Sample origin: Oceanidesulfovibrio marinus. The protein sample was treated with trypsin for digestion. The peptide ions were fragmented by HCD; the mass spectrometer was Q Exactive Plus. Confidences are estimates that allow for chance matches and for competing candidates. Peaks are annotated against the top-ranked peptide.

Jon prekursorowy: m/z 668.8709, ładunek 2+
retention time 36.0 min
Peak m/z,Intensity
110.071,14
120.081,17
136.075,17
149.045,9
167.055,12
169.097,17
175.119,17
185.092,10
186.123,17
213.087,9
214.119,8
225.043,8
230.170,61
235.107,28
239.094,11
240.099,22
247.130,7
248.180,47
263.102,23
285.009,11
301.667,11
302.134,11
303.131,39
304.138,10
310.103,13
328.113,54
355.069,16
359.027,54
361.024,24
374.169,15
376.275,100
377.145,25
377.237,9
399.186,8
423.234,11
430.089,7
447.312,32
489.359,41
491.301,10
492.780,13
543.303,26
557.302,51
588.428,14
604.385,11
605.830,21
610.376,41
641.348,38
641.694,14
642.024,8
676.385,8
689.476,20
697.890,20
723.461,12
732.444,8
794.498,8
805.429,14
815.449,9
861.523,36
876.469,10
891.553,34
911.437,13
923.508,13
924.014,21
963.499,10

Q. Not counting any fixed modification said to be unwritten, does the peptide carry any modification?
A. Yes. Modification list: a TMT 6/10/11-plex tag on K10.

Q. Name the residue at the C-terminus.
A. Lysine [K].

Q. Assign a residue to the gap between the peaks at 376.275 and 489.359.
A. Gap of 113.084 observed, consistent with residue mass 113.084 for leucine or isoleucine (L/I).

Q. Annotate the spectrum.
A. y1 = 376.275, y2 = 489.359, y3 = 588.428, y4 = 689.476, y6 = 861.523, b2 = 263.102, b3 = 377.145, a2 = 235.107, imm F = 120.081, cleaved tag = 230.170

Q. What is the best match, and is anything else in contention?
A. DFNVGDTVIK(tmt) (99%)

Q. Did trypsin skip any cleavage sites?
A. Missed sites: 0.

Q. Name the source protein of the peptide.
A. Flagellar biosynthesis protein FlgA (DQK91_14345, A0A6P1ZDE8), residues 57 to 66.

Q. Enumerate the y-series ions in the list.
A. y1, y2, y3, y4 and y6.

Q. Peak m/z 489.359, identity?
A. You are looking at y2 at m/z 489.359, which corresponds to the last 2 residues (IK), charge 1+.